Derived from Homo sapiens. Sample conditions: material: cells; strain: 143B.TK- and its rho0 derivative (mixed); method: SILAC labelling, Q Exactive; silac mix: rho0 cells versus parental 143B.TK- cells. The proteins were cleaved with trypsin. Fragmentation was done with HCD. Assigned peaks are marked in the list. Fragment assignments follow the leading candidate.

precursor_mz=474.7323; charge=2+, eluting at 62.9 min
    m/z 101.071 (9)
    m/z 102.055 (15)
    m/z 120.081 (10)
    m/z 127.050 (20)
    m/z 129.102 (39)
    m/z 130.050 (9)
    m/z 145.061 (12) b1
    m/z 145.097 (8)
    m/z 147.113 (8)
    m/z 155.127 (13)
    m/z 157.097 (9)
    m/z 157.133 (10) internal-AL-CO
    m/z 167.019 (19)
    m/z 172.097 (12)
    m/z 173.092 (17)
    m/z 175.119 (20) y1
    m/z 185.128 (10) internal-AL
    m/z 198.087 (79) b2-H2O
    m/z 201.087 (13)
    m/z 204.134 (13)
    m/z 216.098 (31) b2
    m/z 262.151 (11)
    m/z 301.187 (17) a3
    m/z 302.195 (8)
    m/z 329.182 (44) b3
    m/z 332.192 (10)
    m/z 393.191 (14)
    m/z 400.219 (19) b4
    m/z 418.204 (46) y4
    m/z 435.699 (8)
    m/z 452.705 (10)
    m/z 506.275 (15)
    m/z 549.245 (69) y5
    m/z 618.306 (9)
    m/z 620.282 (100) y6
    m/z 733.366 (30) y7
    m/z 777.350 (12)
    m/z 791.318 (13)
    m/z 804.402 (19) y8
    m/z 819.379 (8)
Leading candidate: (carb)-TALAMGADR
Certainty: firm
Chemical formula: C37H65N13O14S; Cleavages seen: 6 of 8; Protein match: Electron transfer flavoprotein subunit beta (ETFB, P38117); Location: 77-85; Measured neutral mass: 947.450 Da; Stretches of unproven order: G6-D8